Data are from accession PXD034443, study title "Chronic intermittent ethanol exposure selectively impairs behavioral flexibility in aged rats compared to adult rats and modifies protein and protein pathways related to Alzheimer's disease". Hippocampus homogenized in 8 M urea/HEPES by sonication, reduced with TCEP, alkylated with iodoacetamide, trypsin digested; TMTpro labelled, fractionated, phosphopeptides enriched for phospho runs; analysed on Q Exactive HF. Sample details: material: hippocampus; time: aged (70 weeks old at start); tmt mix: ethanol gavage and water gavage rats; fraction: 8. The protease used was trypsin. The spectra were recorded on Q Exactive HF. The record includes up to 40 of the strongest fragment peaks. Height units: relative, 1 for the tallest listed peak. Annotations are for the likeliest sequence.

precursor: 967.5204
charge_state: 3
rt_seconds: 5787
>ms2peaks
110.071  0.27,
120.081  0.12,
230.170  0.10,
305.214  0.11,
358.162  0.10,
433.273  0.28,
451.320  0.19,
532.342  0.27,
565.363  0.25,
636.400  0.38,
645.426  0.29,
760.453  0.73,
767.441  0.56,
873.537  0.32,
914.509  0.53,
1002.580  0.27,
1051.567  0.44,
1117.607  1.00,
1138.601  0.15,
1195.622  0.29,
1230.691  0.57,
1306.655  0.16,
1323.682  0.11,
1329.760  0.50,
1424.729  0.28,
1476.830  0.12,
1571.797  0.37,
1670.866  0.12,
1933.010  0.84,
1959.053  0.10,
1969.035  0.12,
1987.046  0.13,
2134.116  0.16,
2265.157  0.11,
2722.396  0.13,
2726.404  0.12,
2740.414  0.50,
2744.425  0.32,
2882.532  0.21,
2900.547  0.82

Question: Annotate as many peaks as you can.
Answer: immonium H at 110.071, immonium F at 120.081, intact tag at 305.214, internal DLE at 358.162, b1 at 433.273, y1 at 451.320, b2 at 532.342, y2 at 565.363, y3 at 636.400, b3 at 645.426, b4 at 760.453, y4 at 767.441, b5 at 873.537, y5 at 914.509, b6 at 1002.580, y6 at 1051.567, b7 at 1117.607, y7 at 1138.601, y8 at 1195.622, b8 at 1230.691, y9-NH3 at 1306.655, y9 at 1323.682, b9 at 1329.760, y10 at 1424.729, b10 at 1476.830, y11 at 1571.797, y12 at 1670.866, a15 at 1959.053, b15-H2O at 1969.035, b15 at 1987.046, b16 at 2134.116, b17 at 2265.157, p at 2900.547

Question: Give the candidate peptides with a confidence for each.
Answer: [+304.2071]-QVLDLEDLVFTQGSHFMANK[+304.2071]
Confidence: firm, 99%
Alternative assignments: none in contention

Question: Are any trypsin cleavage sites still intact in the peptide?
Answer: None present.